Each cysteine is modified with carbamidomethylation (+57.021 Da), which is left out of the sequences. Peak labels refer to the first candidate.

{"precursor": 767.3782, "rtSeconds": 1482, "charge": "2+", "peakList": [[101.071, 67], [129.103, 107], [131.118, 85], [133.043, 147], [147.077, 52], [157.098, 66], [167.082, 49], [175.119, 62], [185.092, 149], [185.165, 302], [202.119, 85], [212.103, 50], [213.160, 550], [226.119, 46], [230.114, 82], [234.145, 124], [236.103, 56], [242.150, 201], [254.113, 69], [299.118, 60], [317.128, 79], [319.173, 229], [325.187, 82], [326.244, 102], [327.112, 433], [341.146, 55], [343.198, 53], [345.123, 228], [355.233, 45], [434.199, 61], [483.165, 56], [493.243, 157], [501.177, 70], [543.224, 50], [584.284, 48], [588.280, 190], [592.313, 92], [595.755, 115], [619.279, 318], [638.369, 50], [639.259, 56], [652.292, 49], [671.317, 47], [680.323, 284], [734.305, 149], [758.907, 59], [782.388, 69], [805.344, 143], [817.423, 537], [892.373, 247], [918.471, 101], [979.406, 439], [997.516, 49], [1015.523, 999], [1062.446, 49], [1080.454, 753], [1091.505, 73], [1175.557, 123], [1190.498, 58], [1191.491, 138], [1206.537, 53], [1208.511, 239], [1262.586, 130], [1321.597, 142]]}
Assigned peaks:
- imm Q, 101.071
- y1, 175.119
- a2, 185.165
- internal-QT-CO, 202.119
- internal-QT-H2O, 212.103
- b2, 213.160
- internal-QT, 230.114
- internal-LQ, 242.150
- y3, 319.173
- internal-LQT-H2O, 325.187
- b3, 326.244
- internal-LQT, 343.198
- internal-LLQ, 355.233
- y4, 434.199
- y12-H2O²⁺, 595.755
- y6, 619.279
- y13-H2O²⁺, 652.292
- y7, 734.305
- y8, 805.344
- y9, 892.373
- y10, 979.406
- y11-H2O, 1062.446
- y11, 1080.454
- y12-H2O, 1190.498
- y12-NH3, 1191.491
- y12, 1208.511
- y13, 1321.597
Plausible peptides:
* VLLQTSSADGQDGSR (confident)
Protein match: MAR-binding filament-like protein 1 (LOC116293354, A0A6P8HLK6)
Protein positions: 215-229
Neutral mass: 1532.742 Da
Order taken from the database: V1-L2, G10-Q11, G13-S14

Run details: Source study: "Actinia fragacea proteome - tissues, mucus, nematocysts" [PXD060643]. The sample originates from Actinia fragacea. The sample: extract: SDT buffer protein extract, trypsin digest. Proteins were subjected to digestion with trypsin. Setup: Q Exactive HF, HCD.